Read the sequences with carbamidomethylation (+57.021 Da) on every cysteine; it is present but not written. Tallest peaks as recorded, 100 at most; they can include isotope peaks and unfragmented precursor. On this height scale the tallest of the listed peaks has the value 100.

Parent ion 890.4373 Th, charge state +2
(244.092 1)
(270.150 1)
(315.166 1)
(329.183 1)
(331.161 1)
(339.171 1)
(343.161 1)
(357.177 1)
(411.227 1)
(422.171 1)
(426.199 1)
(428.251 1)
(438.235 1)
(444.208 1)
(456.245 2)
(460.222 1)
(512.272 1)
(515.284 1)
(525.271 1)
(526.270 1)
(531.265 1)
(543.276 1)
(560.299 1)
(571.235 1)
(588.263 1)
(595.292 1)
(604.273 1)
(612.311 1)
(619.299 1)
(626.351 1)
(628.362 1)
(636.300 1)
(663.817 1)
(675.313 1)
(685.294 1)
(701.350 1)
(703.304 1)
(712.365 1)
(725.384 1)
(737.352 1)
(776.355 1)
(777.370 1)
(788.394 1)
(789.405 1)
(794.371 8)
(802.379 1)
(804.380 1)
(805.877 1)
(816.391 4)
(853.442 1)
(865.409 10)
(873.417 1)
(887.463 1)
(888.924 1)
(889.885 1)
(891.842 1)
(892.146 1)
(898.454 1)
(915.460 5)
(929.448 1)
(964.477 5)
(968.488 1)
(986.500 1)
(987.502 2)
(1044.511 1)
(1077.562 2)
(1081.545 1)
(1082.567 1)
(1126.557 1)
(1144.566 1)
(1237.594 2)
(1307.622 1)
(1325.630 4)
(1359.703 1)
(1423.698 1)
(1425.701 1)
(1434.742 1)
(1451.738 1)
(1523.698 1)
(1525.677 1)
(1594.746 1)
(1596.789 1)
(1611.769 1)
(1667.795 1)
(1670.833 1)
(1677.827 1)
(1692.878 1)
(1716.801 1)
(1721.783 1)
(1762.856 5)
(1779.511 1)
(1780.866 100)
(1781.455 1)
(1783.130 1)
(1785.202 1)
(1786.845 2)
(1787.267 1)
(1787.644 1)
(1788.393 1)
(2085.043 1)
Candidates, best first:
* LGGEVSCLVAGTK[hydroxyisobutyryl]CDK: fairly high, 90%
Formula: C73H126N20O27S2; Matched intensity: 29%; Protein match: Electron transfer flavoprotein subunit alpha, mitochondrial (Etfa, Q99LC5); Residues: 47-62; Organism: Mus musculus; Observed mass: 1778.860 Da; Order not shown by the fragments: L1-E4, C14-K16
Peak labels: int(GGE) = 244.092 | a4 = 329.183 | int(GGEV) = 343.161 | b4 = 357.177 | y3 = 422.171 | a5 = 428.251 | b5-H2O = 438.235 | b5 = 456.245 | int(VSCL) = 460.222 | a6 = 515.284 | b6-H2O = 525.271 | b6 = 543.276 | y10 2+ = 619.299 | y4 = 636.300 | a7 = 675.313 | b7-H2O = 685.294 | b7 = 703.304 | y5 = 737.352 | y6-H2O = 776.355 | a8 = 788.394 | y6 = 794.371 | b8 = 816.391 | y7 = 865.409 | a9 = 887.463 | b9 = 915.460 | y8 = 964.477 | b10-H2O = 968.488 | b10 = 986.500 | y9 = 1077.562 | b12-H2O = 1126.557 | b12 = 1144.566 | y10 = 1237.594 | y12 = 1423.698

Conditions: The sample analysed here came from Mus musculus. Conditions of this sample: material: kidney. Proteolysis was carried out with trypsin. Instrument: timsTOF Pro. The peak lists were processed by MaxQuant, which moves fragments of known charge to their 1+ m/z.